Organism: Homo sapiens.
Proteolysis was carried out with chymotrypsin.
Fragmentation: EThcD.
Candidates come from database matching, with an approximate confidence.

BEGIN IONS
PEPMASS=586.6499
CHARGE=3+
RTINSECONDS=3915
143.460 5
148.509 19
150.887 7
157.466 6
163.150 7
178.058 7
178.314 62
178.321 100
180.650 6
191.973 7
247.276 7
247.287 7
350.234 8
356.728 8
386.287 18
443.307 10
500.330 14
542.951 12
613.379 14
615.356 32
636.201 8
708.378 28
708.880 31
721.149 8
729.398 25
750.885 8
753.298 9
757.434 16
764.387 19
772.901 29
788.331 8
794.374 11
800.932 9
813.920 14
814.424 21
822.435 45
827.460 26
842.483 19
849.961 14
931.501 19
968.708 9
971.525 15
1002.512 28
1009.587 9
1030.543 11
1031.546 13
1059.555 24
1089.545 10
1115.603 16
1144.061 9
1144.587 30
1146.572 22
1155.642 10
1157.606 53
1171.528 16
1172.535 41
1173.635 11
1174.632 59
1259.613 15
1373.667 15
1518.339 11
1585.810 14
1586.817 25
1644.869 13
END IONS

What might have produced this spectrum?
RLVGGDNLC(cam)SGRLEVL
P(correct): 99%
Close rivals: none

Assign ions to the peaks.
  613.379 z5
  757.434 z7
  1030.543 z9
  1144.587 z10
  1259.613 z11
  1373.667 z13
  1585.810 z15
  764.387 b14²⁺
  813.920 b15²⁺
  386.287 c3
  443.307 c4
  500.330 c5
  615.356 c6
  729.398 c7
  842.483 c8
  1002.512 c9
  1089.545 c10
  1146.572 c11
  708.378 c13²⁺
  772.901 c14²⁺
  822.435 c15²⁺
  1586.817 z15+H
  708.880 c13²⁺ isotope
  814.424 b15²⁺ isotope
  1031.546 z9 isotope